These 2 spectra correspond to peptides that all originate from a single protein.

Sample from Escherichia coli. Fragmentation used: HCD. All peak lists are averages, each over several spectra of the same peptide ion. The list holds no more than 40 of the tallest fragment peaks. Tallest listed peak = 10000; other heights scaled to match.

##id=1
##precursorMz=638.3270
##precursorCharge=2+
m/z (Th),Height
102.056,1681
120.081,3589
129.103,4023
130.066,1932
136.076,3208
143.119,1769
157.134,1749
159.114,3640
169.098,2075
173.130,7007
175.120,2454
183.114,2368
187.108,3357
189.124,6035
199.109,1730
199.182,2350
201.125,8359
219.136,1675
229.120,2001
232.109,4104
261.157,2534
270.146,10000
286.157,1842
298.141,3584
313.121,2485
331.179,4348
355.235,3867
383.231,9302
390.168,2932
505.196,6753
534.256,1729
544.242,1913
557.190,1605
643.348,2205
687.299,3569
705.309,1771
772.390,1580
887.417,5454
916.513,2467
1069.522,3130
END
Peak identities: 189.12 is y(2), 199.11 is b(2), 270.15 is b(3), 383.23 is b(4), 643.35 is b(6), 772.39 is b(7), 887.42 is b(8), 1069.52 is b(10)-H2O, 355.24 is a(4), 390.17 is int. PYE, 505.20 is int. PYED, 705.31 is int. PYEDLS, 102.06 is immonium E, 136.08 is immonium Y
ID: TPAIPYEDLSVA
Conf.: 99%

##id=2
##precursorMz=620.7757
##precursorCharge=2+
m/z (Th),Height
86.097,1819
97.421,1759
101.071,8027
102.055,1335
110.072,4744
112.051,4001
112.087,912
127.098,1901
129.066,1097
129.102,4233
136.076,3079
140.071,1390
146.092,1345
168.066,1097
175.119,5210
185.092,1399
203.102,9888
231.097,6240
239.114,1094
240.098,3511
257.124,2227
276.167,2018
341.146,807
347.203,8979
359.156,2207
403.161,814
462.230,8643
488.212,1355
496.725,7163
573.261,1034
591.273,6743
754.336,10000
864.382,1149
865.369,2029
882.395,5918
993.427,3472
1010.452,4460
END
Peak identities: 175.12 is y(1), 276.17 is y(2), 347.20 is y(3), 462.23 is y(4), 591.27 is y(5), 754.34 is y(6), 882.40 is y(7), 1010.45 is y(8), 231.10 is b(2), 359.16 is b(3), 573.26 is y(5)-H2O, 864.38 is y(7)-H2O, 865.37 is y(7)-NH3, 993.43 is y(8)-NH3, 496.73 is y(8)-H2O++, 341.15 is b(3)-H2O, 203.10 is a(2), 257.12 is int. QQ, 101.07 is immonium Q, 102.06 is immonium E, 112.09 is immonium R-NH3, 136.08 is immonium Y
ID: TEQQYEN(deam)ATR
Conf.: 99%

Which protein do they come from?
D-amino acid dehydrogenase (dadA, P0A6J5).

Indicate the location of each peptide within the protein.
TEQQYENATR (143-152), TPAIPYEDLSVA (402-413).

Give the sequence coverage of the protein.
22 of the 432 residues, or 5%.